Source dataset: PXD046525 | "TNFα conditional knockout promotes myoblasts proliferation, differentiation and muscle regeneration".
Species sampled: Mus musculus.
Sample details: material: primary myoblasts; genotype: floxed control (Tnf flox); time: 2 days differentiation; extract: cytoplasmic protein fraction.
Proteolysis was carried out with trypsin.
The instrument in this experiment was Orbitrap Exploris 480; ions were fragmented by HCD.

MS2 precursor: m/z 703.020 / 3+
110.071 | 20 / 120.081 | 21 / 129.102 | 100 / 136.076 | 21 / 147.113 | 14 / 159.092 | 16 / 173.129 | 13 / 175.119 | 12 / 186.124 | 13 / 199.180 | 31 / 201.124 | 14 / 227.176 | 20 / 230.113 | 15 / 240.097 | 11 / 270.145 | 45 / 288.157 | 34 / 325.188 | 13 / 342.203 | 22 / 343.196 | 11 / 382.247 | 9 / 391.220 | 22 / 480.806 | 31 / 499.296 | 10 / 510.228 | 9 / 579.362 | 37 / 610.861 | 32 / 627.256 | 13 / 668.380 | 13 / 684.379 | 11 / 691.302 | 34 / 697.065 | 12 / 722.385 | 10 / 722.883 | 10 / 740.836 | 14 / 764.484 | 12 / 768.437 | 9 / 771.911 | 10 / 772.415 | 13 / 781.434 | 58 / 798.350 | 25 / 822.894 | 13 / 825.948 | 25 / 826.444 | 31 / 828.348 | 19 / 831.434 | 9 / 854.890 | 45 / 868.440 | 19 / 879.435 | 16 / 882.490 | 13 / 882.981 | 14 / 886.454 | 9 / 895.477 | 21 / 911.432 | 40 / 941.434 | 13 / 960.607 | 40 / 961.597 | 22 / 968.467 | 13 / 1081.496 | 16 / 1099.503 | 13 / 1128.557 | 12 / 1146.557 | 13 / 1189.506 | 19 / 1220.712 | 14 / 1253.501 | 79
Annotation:
mz,ion
110.071,imm H
159.092,imm W
175.119,y1
186.124,y3++
391.220,y8++
499.296,y5
684.379,y7
781.434,y8
828.348,b7
895.477,y9
941.434,b8
1081.496,b10-H2O
1099.503,b10
Match: HGLC(cam)SSWLASLNPGQAGPVR (probable)
PTMs: carbamidomethylation on C4
Elemental formula: C91H143N29O27S
Calculated monoisotopic mass: 2106.0429 Da
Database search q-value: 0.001
Organism: Mus musculus
Residues whose order the peaks leave open: H1-W7, A9-S10, G14-Q15, A16-G17, P18-V19
Probably co-isolated: QTIIDTVDPYPVGKPPLPR (3+), giving b2 230.113, b3 343.196, y5 579.362, y7 764.484, b8 886.454, y9 960.607, y11 1220.712